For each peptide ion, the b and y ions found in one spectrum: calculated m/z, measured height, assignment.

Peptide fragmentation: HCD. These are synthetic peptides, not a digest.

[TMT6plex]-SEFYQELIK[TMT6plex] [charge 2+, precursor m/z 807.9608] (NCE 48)
m/z 317.202 intensidad 400 (b1)
m/z 376.276 intensidad 510 (y1)
m/z 446.245 intensidad 1000 (b2)
m/z 489.360 intensidad 170 (y2)
m/z 593.313 intensidad 590 (b3)
m/z 602.444 intensidad 120 (y3)
m/z 731.486 intensidad 50 (y4)
m/z 756.377 intensidad 290 (b4)
m/z 859.545 intensidad 20 (y5)
m/z 884.435 intensidad 280 (b5)
m/z 1013.478 intensidad 210 (b6)
m/z 1022.608 intensidad 20 (y6)
m/z 1126.562 intensidad 20 (b7)

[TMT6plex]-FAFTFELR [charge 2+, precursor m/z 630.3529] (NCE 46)
m/z 175.119 intensidad 1000 (y1)
m/z 288.203 intensidad 770 (y2)
m/z 377.239 intensidad 400 (b1)
m/z 417.246 intensidad 50 (y3)
m/z 448.276 intensidad 540 (b2)
m/z 564.314 intensidad 70 (y4)
m/z 595.344 intensidad 420 (b3)
m/z 665.362 intensidad 80 (y5)
m/z 696.392 intensidad 410 (b4)
m/z 812.430 intensidad 50 (y6)
m/z 843.460 intensidad 80 (b5)
m/z 883.467 intensidad 90 (y7)
m/z 972.503 intensidad 50 (b6)

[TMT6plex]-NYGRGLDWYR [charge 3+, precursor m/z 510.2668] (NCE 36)
m/z 175.119 intensidad 290 (y1)
m/z 338.182 intensidad 60 (y2)
m/z 344.213 intensidad 110 (b1)
m/z 360.703 intensidad 90 (b4²⁺)
m/z 389.214 intensidad 30 (b5²⁺)
m/z 445.756 intensidad 30 (b6²⁺)
m/z 503.269 intensidad 1000 (b7²⁺)
m/z 507.276 intensidad 70 (b2)
m/z 511.762 intensidad 20 (y8²⁺)
m/z 524.262 intensidad 480 (y3)
m/z 564.298 intensidad 90 (b3)
m/z 596.309 intensidad 170 (b8²⁺)
m/z 639.289 intensidad 190 (y4)
m/z 677.841 intensidad 90 (b9²⁺)
m/z 752.373 intensidad 40 (y5)
m/z 777.421 intensidad 10 (b5)
m/z 809.394 intensidad 160 (y6)
m/z 1191.611 intensidad 10 (b8)

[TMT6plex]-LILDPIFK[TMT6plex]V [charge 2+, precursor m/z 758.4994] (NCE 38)
m/z 343.254 intensidad 660 (b1)
m/z 456.338 intensidad 470 (b2)
m/z 475.344 intensidad 180 (y2)
m/z 569.422 intensidad 190 (b3)
m/z 622.413 intensidad 240 (y3)
m/z 684.449 intensidad 1000 (b4)
m/z 699.960 intensidad 80 (b8²⁺)
m/z 735.497 intensidad 50 (y4)
m/z 781.502 intensidad 30 (b5)
m/z 832.549 intensidad 890 (y5)
m/z 894.586 intensidad 50 (b6)
m/z 947.576 intensidad 100 (y6)
m/z 1041.655 intensidad 30 (b7)
m/z 1060.660 intensidad 90 (y7)
m/z 1173.745 intensidad 70 (y8)

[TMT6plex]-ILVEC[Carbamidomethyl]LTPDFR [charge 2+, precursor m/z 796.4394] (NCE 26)
m/z 175.119 intensidad 50 (y1)
m/z 322.187 intensidad 1000 (y2)
m/z 343.254 intensidad 330 (b1)
m/z 456.338 intensidad 100 (b2)
m/z 534.267 intensidad 50 (y4)
m/z 555.407 intensidad 90 (b3)
m/z 635.315 intensidad 20 (y5)
m/z 684.449 intensidad 70 (b4)
m/z 844.480 intensidad 30 (b5)
m/z 908.429 intensidad 40 (y7)
m/z 957.564 intensidad 40 (b6)
m/z 1037.472 intensidad 40 (y8)
m/z 1058.612 intensidad 80 (b7)
m/z 1270.691 intensidad 240 (b9)

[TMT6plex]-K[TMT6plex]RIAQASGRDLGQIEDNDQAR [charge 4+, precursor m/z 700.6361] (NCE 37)
m/z 175.119 intensidad 612 (y1)
m/z 246.156 intensidad 149 (y2)
m/z 294.218 intensidad 60 (b1²⁺)
m/z 372.268 intensidad 90 (b2²⁺)
m/z 374.215 intensidad 1000 (y3)
m/z 476.305 intensidad 104 (b9³⁺)
m/z 514.647 intensidad 328 (b10³⁺)
m/z 571.349 intensidad 149 (b12³⁺)
m/z 587.428 intensidad 60 (b1)
m/z 603.284 intensidad 433 (y5)
m/z 614.035 intensidad 179 (b13³⁺)
m/z 651.730 intensidad 134 (b14³⁺)
m/z 694.744 intensidad 254 (b15³⁺)
m/z 718.311 intensidad 254 (y6)
m/z 733.087 intensidad 716 (b16³⁺)
m/z 771.101 intensidad 194 (b17³⁺)
m/z 809.443 intensidad 851 (b18³⁺)
m/z 847.354 intensidad 284 (y7)
m/z 852.129 intensidad 164 (b19³⁺)
m/z 875.808 intensidad 224 (b20³⁺)
m/z 960.438 intensidad 209 (y8)

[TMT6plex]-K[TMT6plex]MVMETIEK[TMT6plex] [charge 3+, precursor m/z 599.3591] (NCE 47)
m/z 294.218 intensidad 750 (b1²⁺)
m/z 359.738 intensidad 920 (b2²⁺)
m/z 376.276 intensidad 1000 (y1)
m/z 409.272 intensidad 680 (b3²⁺)
m/z 474.792 intensidad 440 (b4²⁺)
m/z 505.318 intensidad 680 (y2)
m/z 539.314 intensidad 510 (b5²⁺)
m/z 587.428 intensidad 420 (b1)
m/z 589.838 intensidad 180 (b6²⁺)
m/z 618.402 intensidad 210 (y3)
m/z 718.469 intensidad 300 (b2)
m/z 719.450 intensidad 260 (y4)
m/z 817.537 intensidad 210 (b3)
m/z 848.493 intensidad 100 (y5)
m/z 948.578 intensidad 90 (b4)
m/z 979.533 intensidad 60 (y6)
m/z 1077.620 intensidad 110 (b5)

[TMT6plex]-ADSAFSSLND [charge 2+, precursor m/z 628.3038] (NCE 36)
m/z 134.045 intensidad 30 (y1)
m/z 248.088 intensidad 320 (y2)
m/z 301.207 intensidad 40 (b1)
m/z 416.234 intensidad 140 (b2)
m/z 503.266 intensidad 150 (b3)
m/z 574.303 intensidad 1000 (b4)
m/z 721.372 intensidad 390 (b5)
m/z 808.404 intensidad 250 (b6)
m/z 895.436 intensidad 370 (b7)
m/z 1008.520 intensidad 50 (b8)

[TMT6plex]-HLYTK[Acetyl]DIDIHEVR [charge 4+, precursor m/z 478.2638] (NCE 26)
m/z 240.660 intensidad 60 (b2²⁺)
m/z 270.648 intensidad 440 (y4²⁺)
m/z 274.187 intensidad 140 (y2)
m/z 322.192 intensidad 160 (b3²⁺)
m/z 327.190 intensidad 1000 (y5²⁺)
m/z 367.229 intensidad 460 (b1)
m/z 403.230 intensidad 260 (y3)
m/z 441.246 intensidad 170 (y7²⁺)
m/z 457.768 intensidad 80 (b5²⁺)
m/z 480.313 intensidad 660 (b2)
m/z 498.759 intensidad 260 (y8²⁺)
m/z 503.275 intensidad 100 (b10³⁺)
m/z 515.282 intensidad 540 (b6²⁺)
m/z 540.289 intensidad 260 (y4)
m/z 583.812 intensidad 280 (y9²⁺)
m/z 629.337 intensidad 500 (b8²⁺)
m/z 634.336 intensidad 680 (y10²⁺)
m/z 643.377 intensidad 210 (b3)
m/z 653.373 intensidad 120 (y5)
m/z 715.867 intensidad 130 (y11²⁺)
m/z 768.400 intensidad 130 (y6)
m/z 996.511 intensidad 90 (y8)
m/z 1029.557 intensidad 80 (b6)

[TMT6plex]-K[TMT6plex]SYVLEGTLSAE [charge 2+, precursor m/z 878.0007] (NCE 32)
m/z 148.060 intensidad 60 (y1)
m/z 219.098 intensidad 70 (y2)
m/z 306.130 intensidad 30 (y3)
m/z 419.214 intensidad 20 (y4)
m/z 587.428 intensidad 60 (b1)
m/z 589.863 intensidad 370 (b6²⁺)
m/z 618.374 intensidad 350 (b7²⁺)
m/z 668.897 intensidad 1000 (b8²⁺)
m/z 674.460 intensidad 30 (b2)
m/z 725.440 intensidad 390 (b9²⁺)
m/z 768.956 intensidad 440 (b10²⁺)
m/z 804.474 intensidad 70 (b11²⁺)
m/z 837.523 intensidad 80 (b3)
m/z 936.592 intensidad 180 (b4)
m/z 1049.676 intensidad 160 (b5)
m/z 1178.719 intensidad 150 (b6)
m/z 1235.740 intensidad 90 (b7)
m/z 1336.788 intensidad 160 (b8)
m/z 1449.872 intensidad 60 (b9)

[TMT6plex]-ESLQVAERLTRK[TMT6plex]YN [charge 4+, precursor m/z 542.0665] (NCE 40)
m/z 133.061 intensidad 93 (y1)
m/z 296.124 intensidad 37 (y2)
m/z 359.213 intensidad 222 (b1)
m/z 393.910 intensidad 93 (y7³⁺)
m/z 436.924 intensidad 19 (y8³⁺)
m/z 446.245 intensidad 1000 (b2)
m/z 455.769 intensidad 37 (y5²⁺)
m/z 460.603 intensidad 19 (y9³⁺)
m/z 493.626 intensidad 19 (y10³⁺)
m/z 504.961 intensidad 93 (b11³⁺)
m/z 512.311 intensidad 111 (y6²⁺)
m/z 559.329 intensidad 889 (b3)
m/z 571.822 intensidad 74 (b8²⁺)
m/z 574.007 intensidad 19 (y12³⁺)
m/z 590.362 intensidad 37 (y7²⁺)
m/z 603.018 intensidad 74 (y13³⁺)
m/z 653.382 intensidad 74 (y3)
m/z 678.888 intensidad 37 (b10²⁺)
m/z 687.387 intensidad 629 (b4)
m/z 690.401 intensidad 74 (y9²⁺)
m/z 739.936 intensidad 37 (y10²⁺)
m/z 756.938 intensidad 19 (b11²⁺)
m/z 786.456 intensidad 93 (b5)
m/z 803.965 intensidad 37 (y11²⁺)
m/z 904.023 intensidad 37 (y13²⁺)
m/z 986.536 intensidad 37 (b7)